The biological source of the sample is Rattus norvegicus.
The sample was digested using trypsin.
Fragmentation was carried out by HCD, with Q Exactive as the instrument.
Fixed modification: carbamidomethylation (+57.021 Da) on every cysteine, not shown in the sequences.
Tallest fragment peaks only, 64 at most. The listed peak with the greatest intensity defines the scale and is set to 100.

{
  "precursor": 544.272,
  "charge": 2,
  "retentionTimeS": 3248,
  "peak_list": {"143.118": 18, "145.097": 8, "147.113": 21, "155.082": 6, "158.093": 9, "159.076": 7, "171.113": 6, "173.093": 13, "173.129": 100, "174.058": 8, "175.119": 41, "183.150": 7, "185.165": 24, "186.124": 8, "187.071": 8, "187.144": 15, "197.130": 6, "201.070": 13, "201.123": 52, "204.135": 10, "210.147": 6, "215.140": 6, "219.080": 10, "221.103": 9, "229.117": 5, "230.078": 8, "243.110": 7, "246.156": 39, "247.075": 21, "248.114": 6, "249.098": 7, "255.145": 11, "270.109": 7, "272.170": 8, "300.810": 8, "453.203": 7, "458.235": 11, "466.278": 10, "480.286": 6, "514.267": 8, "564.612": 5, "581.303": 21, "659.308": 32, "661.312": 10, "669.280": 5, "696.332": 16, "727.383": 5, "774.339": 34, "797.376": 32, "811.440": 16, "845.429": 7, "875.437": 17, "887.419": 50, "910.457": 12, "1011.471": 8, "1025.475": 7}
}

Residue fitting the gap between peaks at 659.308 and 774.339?
The gap comes to 115.031. The residue that fits is aspartate (D), residue mass 115.027.

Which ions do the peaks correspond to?
y1	175.119
y2	246.156
y4	458.235
y6	659.308
y7	774.339
y8	887.419
b2	201.123
y1-NH3	158.093
a2	173.129
internal DA-CO	159.076
internal DA	187.071
internal LD	229.117

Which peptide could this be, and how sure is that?
#1 SILDSNPDAR | near certain, 99%

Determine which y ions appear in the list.
y1, y2, y4, y6, y7 and y8.